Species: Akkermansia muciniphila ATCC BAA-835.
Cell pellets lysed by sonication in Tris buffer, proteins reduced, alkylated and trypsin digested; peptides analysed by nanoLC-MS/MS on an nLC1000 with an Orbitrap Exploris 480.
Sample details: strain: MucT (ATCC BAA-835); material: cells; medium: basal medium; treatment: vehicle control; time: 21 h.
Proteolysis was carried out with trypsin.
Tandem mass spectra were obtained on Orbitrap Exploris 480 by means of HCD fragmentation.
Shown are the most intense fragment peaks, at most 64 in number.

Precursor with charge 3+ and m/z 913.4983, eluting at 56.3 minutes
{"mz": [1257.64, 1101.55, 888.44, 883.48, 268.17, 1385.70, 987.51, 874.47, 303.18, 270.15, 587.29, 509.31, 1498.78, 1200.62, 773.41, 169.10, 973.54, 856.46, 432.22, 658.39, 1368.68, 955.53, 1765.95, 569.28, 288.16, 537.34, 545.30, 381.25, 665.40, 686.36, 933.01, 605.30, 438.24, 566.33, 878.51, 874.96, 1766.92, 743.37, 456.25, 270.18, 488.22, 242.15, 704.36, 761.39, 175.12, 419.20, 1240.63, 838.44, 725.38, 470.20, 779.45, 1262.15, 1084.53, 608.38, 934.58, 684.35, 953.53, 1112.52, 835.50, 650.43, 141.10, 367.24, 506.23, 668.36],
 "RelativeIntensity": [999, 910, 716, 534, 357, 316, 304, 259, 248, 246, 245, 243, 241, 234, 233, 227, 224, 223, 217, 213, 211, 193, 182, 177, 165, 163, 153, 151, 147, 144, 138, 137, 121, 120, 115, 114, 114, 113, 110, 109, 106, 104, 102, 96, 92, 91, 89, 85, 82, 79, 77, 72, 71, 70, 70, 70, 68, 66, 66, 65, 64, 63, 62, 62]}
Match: TSVMSVVGLVPAVLQGVNVDDLLEGAR
Confidence: 99%
Modifications: none
Molecular formula: C119H204N32O39S
Fragment ions:
141.10: internal PA-28
169.10: internal PA
175.12: y1
242.15: internal LQ
268.17: internal VPA
270.15: b3-18
270.18: internal VGL
288.16: b3
303.18: y3
367.24: internal GLVP
381.25: internal LVPA
419.20: b4
432.22: y4
488.22: b5-18
506.23: b5
509.31: internal PAVLQ
545.30: y5
566.33: internal PAVLQG
587.29: b6-18
605.30: b6
658.39: y6
684.35: y13-18^2
686.36: b7-18
704.36: b7
743.37: b8-18
761.39: b8
773.41: y7
856.46: b9-18
874.47: b9
874.96: y17-17^2
883.48: y17^2
888.44: y8
933.01: y18^2
955.53: b10-18
973.54: b10
987.51: y9
1084.53: y10-17
1101.55: y10
1200.62: y11
1257.64: y12
1368.68: y13-17
1385.70: y13
1498.78: y14
1765.95: y17